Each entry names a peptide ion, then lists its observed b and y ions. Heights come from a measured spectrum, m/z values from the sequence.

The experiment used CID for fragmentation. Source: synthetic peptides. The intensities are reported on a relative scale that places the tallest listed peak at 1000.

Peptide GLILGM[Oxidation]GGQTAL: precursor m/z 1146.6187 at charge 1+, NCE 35
MZ:397.2809 | ab:18 | label:b(4)+
MZ:432.2453 | ab:22 | label:y(4)+
MZ:454.3024 | ab:4 | label:b(5)+
MZ:489.2667 | ab:3 | label:y(5)+
MZ:546.2882 | ab:18 | label:y(6)+
MZ:601.3378 | ab:184 | label:b(6)+
MZ:658.3593 | ab:45 | label:b(7)+
MZ:693.3236 | ab:76 | label:y(7)+
MZ:715.3807 | ab:88 | label:b(8)+
MZ:750.3451 | ab:338 | label:y(8)+
MZ:843.4393 | ab:299 | label:b(9)+
MZ:863.4291 | ab:416 | label:y(9)+
MZ:944.4870 | ab:423 | label:b(10)+
MZ:976.5132 | ab:169 | label:y(10)+
MZ:1015.5241 | ab:1000 | label:b(11)+
MZ:1089.5973 | ab:2 | label:y(11)+

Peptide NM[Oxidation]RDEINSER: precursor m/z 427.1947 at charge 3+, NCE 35
MZ:175.1190 | ab:34 | label:y(1)+
MZ:196.1004 | ab:8 | label:y(3)++
MZ:209.5970 | ab:5 | label:b(3)++
MZ:253.1219 | ab:98 | label:y(4)++
MZ:262.0856 | ab:39 | label:b(2)+
MZ:267.1105 | ab:48 | label:b(4)++
MZ:304.1616 | ab:49 | label:y(2)+
MZ:309.6639 | ab:77 | label:y(5)++
MZ:331.6318 | ab:149 | label:b(5)++
MZ:374.1852 | ab:511 | label:y(6)++
MZ:388.1738 | ab:254 | label:b(6)++
MZ:391.1936 | ab:345 | label:y(3)+
MZ:418.1867 | ab:49 | label:b(3)+
MZ:445.1953 | ab:110 | label:b(7)++
MZ:505.2365 | ab:1000 | label:y(4)+
MZ:509.7492 | ab:250 | label:y(8)++
MZ:533.2137 | ab:29 | label:b(4)+
MZ:553.2325 | ab:19 | label:b(9)++
MZ:583.2670 | ab:88 | label:y(9)++
MZ:618.3206 | ab:66 | label:y(5)+
MZ:662.2562 | ab:225 | label:b(5)+
MZ:747.3632 | ab:9 | label:y(6)+
MZ:775.3403 | ab:73 | label:b(6)+
MZ:862.3901 | ab:3 | label:y(7)+
MZ:889.3832 | ab:2 | label:b(7)+
MZ:976.4153 | ab:1 | label:b(8)+

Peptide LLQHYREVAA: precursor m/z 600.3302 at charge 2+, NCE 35
MZ:227.1754 | ab:32 | label:b(2)+
MZ:260.1605 | ab:8 | label:y(3)+
MZ:273.1557 | ab:1 | label:y(5)++
MZ:328.1818 | ab:1 | label:b(5)++
MZ:354.6874 | ab:4 | label:y(6)++
MZ:355.2340 | ab:34 | label:b(3)+
MZ:389.2031 | ab:10 | label:y(4)+
MZ:406.2323 | ab:14 | label:b(6)++
MZ:423.2169 | ab:47 | label:y(7)++
MZ:470.7536 | ab:321 | label:b(7)++
MZ:487.2462 | ab:96 | label:y(8)++
MZ:492.2929 | ab:77 | label:b(4)+
MZ:520.2878 | ab:951 | label:b(8)++
MZ:543.7881 | ab:44 | label:y(9)++
MZ:545.3042 | ab:100 | label:y(5)+
MZ:555.8063 | ab:1000 | label:b(9)++
MZ:655.3562 | ab:48 | label:b(5)+
MZ:708.3675 | ab:198 | label:y(6)+
MZ:811.4573 | ab:31 | label:b(6)+
MZ:845.4265 | ab:258 | label:y(7)+
MZ:940.4999 | ab:36 | label:b(7)+
MZ:973.4850 | ab:81 | label:y(8)+
MZ:1039.5684 | ab:40 | label:b(8)+
MZ:1086.5691 | ab:5 | label:y(9)+
MZ:1110.6055 | ab:4 | label:b(9)+

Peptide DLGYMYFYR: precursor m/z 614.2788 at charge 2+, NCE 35
MZ:175.1190 | ab:6 | label:y(1)+
MZ:229.1183 | ab:178 | label:b(2)+
MZ:286.1397 | ab:174 | label:b(3)+
MZ:338.1823 | ab:116 | label:y(2)+
MZ:390.1809 | ab:10 | label:y(5)++
MZ:449.2031 | ab:283 | label:b(4)+
MZ:471.7126 | ab:26 | label:y(6)++
MZ:485.2507 | ab:233 | label:y(3)+
MZ:500.2233 | ab:95 | label:y(7)++
MZ:556.7653 | ab:64 | label:y(8)++
MZ:580.2435 | ab:324 | label:b(5)+
MZ:648.3140 | ab:626 | label:y(4)+
MZ:743.3069 | ab:169 | label:b(6)+
MZ:779.3545 | ab:1000 | label:y(5)+
MZ:890.3753 | ab:88 | label:b(7)+
MZ:942.4178 | ab:190 | label:y(6)+
MZ:999.4393 | ab:886 | label:y(7)+
MZ:1053.4386 | ab:59 | label:b(8)+
MZ:1112.5233 | ab:4 | label:y(8)+